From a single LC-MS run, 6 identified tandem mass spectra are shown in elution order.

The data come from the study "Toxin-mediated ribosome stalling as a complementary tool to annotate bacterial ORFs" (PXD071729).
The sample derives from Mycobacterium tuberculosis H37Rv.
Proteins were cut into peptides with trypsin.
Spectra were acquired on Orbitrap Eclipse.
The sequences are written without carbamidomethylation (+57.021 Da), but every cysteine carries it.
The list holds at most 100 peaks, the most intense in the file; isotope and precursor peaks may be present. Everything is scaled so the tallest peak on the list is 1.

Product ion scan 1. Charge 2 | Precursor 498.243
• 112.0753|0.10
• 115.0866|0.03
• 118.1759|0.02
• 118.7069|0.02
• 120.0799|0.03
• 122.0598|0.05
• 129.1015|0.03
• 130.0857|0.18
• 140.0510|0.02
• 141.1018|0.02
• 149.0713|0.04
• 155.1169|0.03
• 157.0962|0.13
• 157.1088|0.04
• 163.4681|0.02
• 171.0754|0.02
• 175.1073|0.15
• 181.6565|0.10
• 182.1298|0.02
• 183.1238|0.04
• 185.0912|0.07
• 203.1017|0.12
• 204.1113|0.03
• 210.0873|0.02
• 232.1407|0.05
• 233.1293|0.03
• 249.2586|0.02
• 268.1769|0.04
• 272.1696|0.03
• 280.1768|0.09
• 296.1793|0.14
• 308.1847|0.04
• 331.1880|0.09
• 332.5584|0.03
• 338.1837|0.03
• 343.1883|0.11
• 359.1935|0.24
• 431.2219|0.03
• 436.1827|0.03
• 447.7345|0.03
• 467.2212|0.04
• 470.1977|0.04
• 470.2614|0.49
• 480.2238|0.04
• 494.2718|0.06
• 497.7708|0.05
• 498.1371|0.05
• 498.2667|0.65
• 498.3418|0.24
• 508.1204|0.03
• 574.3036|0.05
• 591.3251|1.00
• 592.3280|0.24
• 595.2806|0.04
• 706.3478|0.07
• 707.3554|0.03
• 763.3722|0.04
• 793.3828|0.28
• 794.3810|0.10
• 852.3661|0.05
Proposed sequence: TTSDPYVGR [0.99]
Matched intensity: 41%
Matched peaks:
y2: 232.14
y4: 494.27
y5: 591.33
y6: 706.35
y7: 793.38
b2: 203.10
y1-H2O: 157.11
y5-NH3: 574.30
b2-H2O: 185.09
a2: 175.11
internal-VG-CO: 129.10
internal-VG: 157.10
y5 isotope: 592.33
y6 isotope: 707.36
y7 isotope: 794.38

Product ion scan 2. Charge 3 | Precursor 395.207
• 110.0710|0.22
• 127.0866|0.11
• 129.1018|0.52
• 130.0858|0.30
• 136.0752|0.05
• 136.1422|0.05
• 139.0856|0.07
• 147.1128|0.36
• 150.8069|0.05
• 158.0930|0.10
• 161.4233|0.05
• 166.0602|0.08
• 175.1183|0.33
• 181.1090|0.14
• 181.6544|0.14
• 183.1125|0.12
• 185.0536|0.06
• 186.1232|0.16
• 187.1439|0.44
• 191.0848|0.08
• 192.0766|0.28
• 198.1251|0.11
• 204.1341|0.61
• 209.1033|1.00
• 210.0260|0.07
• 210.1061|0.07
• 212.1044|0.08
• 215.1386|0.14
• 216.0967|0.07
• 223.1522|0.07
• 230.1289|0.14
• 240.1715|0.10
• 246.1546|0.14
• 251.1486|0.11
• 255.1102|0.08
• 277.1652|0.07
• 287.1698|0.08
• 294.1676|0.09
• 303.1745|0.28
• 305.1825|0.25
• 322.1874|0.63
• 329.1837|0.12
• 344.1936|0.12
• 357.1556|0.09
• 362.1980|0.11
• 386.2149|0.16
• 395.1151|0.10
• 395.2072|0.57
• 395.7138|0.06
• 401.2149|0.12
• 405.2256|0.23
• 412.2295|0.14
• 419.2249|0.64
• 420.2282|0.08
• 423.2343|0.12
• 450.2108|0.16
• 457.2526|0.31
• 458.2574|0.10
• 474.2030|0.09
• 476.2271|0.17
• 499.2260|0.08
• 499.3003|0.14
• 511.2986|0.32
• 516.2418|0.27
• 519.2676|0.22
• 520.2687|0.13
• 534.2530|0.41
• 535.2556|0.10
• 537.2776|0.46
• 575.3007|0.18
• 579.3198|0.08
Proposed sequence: AHLTNLDGGTGK [0.99]
Matched intensity: 63%
Matched peaks:
y1: 147.11
y2: 204.13
y3: 305.18
y5: 419.22
y6: 534.25
b2: 209.10
b3: 322.19
b4: 423.23
b5: 537.28
y1-H2O: 129.10
y1-NH3: 130.09
y2-H2O: 186.12
y3-H2O: 287.17
y4-H2O: 344.19
y5-H2O: 401.21
y6-H2O: 516.24
b4-H2O: 405.23
b5-H2O: 519.27
a2: 181.11
precursor+++: 395.21
internal-LT-CO: 187.14
internal-LT: 215.14
internal-TN: 216.10
internal-HL: 251.15
internal-LTN: 329.18
imm. H: 110.07
b2 isotope: 210.11
y5 isotope: 420.23
b5-H2O isotope: 520.27
y6 isotope: 535.26

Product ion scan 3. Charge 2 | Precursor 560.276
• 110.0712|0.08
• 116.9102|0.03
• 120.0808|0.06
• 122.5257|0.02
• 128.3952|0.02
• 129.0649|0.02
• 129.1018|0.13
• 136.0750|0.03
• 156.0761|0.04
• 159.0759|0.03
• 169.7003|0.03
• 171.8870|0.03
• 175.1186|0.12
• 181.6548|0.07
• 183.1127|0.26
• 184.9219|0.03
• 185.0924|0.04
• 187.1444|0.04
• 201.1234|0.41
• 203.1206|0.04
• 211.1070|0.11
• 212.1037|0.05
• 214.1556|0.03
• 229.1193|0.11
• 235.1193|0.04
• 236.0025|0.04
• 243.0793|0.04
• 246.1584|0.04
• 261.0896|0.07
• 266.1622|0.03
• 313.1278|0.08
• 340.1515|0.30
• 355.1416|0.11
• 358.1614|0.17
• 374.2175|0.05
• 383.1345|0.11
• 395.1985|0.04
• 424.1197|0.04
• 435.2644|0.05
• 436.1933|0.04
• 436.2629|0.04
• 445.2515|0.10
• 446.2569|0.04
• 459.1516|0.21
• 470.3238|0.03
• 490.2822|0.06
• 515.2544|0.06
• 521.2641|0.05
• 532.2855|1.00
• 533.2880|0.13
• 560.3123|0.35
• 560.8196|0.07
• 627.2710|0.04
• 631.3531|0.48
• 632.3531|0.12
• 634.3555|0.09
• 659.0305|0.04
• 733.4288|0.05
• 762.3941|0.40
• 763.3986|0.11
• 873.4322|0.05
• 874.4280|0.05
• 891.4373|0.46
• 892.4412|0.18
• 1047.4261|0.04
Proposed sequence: EVEMVSAQAR [0.99]
Matched intensity: 63%
Matched peaks:
y1: 175.12
y2: 246.16
y3: 374.22
y4: 445.25
y5: 532.29
y6: 631.35
y7: 762.39
y8: 891.44
b2: 229.12
b3: 358.16
y5-NH3: 515.25
y8-H2O: 873.43
b2-H2O: 211.11
b3-H2O: 340.15
a2: 201.12
internal-SA: 159.08
internal-EM-H2O: 243.08
internal-EM: 261.09
y4 isotope: 446.26
y5 isotope: 533.29
y6 isotope: 632.35
y7 isotope: 763.40
y8-H2O isotope: 874.43
y8 isotope: 892.44

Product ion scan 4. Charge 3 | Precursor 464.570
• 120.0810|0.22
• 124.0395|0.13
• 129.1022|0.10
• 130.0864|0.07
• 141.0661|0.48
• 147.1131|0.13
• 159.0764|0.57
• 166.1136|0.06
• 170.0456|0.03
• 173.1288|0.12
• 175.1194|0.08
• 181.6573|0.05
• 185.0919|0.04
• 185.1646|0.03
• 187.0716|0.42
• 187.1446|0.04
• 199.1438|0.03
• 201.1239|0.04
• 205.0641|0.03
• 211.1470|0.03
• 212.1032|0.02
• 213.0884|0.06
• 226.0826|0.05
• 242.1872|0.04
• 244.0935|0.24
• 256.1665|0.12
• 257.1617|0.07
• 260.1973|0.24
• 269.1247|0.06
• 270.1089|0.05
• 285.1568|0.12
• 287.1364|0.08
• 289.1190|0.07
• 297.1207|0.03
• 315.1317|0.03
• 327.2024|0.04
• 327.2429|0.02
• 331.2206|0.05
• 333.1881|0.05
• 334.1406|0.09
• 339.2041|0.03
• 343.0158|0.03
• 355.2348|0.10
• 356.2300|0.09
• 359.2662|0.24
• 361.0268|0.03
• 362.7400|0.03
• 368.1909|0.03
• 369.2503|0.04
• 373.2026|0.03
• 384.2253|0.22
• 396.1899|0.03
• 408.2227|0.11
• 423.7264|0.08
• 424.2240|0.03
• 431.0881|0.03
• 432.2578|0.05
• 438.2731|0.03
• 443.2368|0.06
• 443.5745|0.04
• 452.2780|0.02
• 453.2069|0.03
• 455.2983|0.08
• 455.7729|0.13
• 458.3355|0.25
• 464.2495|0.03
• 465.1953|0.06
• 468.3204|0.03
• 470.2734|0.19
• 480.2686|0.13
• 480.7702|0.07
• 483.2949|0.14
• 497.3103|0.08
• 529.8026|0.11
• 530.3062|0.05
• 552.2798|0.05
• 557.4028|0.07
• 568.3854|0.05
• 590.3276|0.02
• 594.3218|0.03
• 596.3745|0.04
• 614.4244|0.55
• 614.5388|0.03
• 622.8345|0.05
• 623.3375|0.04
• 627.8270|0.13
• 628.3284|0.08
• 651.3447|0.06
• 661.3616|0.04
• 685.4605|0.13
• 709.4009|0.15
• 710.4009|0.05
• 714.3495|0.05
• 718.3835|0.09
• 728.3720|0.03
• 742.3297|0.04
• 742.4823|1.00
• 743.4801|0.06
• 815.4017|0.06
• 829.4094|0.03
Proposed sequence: M[+15.9949]GEVLTGELDRR [0.90]
Matched intensity: 15%
Matched peaks:
y1: 175.12
y2: 331.22
y2++: 166.11
y6++: 373.20
y7++: 423.73
y8++: 480.27
y9++: 529.80
y10++: 594.32
y11++: 622.83
b2: 205.06
y6-NH3: 728.37
b2-CH4SO: 141.07
b3-CH4SO: 270.11
precursor-CH4SO+++: 443.24
y7++ isotope: 424.22
precursor-CH4SO+++ isotope: 443.57
y8++ isotope: 480.77
y9++ isotope: 530.31
y11++ isotope: 623.34
Another precursor seems to contribute: GEGAGVVVLK (2+), giving y1 147.11, b2 187.07, b3 244.09, y2 260.20, b4 315.13, y3 359.27, y4 458.34, y5 557.40, y6 614.42, y7 685.46, y8 742.48

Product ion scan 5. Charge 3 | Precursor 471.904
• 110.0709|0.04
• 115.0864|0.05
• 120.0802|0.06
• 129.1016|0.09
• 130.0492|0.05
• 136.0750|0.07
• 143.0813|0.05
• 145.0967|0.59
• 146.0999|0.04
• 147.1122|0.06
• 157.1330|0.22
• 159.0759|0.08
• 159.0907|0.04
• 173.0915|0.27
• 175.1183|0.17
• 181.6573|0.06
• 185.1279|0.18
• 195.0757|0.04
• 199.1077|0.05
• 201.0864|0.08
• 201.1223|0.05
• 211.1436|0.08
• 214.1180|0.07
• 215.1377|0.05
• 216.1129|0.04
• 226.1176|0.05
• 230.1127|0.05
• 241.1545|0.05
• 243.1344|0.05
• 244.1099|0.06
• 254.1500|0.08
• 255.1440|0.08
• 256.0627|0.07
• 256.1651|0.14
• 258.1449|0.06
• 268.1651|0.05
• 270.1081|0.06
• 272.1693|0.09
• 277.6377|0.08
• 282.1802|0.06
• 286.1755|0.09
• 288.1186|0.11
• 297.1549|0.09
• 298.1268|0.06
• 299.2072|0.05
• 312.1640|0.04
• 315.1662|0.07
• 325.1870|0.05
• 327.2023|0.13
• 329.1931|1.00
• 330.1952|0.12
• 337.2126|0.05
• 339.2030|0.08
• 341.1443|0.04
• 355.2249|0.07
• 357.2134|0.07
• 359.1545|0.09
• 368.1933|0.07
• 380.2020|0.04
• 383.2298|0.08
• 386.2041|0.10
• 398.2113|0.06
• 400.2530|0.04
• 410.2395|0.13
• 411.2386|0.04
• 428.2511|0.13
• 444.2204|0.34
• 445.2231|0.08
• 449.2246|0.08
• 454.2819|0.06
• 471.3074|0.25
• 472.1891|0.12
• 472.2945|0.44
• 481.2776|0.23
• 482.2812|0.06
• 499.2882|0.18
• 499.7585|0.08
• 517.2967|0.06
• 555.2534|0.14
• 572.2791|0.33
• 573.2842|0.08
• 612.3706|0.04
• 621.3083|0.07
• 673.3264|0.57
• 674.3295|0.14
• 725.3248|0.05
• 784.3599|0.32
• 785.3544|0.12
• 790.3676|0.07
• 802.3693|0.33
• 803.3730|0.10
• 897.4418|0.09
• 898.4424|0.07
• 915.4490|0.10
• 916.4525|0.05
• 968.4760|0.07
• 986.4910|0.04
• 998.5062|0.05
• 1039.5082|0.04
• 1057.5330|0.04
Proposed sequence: TAGWCAHILEQK [0.99]
Matched intensity: 16%
Matched peaks:
y1: 147.11
y4: 517.30
y8: 998.51
y8++: 499.76
y10++: 621.31
b2: 173.09
b3: 230.11
y1-H2O: 129.10
y2-NH3: 258.14
y3-H2O: 386.20
y4-H2O: 499.29
y5-H2O: 612.37
a2: 145.10
imm. H: 110.07
imm. W: 159.09
a2 isotope: 146.10
Another precursor seems to contribute: TALAAALETQDGPR (3+), giving y1 175.12, y2 272.17, b3 286.18, y3 329.19, b4 357.21, b5 428.25, y4 444.22, y5 572.28, y6 673.33, y7 802.37, y8 915.45, y9 986.49

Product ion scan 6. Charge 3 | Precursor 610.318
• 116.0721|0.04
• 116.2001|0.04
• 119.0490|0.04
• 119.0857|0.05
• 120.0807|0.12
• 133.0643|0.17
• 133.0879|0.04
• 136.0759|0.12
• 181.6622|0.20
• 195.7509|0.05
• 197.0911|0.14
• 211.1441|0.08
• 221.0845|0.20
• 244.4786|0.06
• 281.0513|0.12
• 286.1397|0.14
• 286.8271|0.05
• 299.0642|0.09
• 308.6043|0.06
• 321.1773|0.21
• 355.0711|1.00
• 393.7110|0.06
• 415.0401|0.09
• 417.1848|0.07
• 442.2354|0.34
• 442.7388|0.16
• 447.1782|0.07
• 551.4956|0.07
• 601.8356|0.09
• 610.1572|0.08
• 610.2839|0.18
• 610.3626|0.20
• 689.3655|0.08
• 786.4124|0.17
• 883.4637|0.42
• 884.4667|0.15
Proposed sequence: [+42.0106]-TAALDFATLPPEINSAR [0.90]
Matched intensity: 34%
Matched peaks:
y6: 689.37
y7: 786.41
y7++: 393.71
y8: 883.46
y8++: 442.24
b3: 286.14
b2-H2O: 197.09
a1: 116.07
imm. F: 120.08
y8++ isotope: 442.74
y8 isotope: 884.47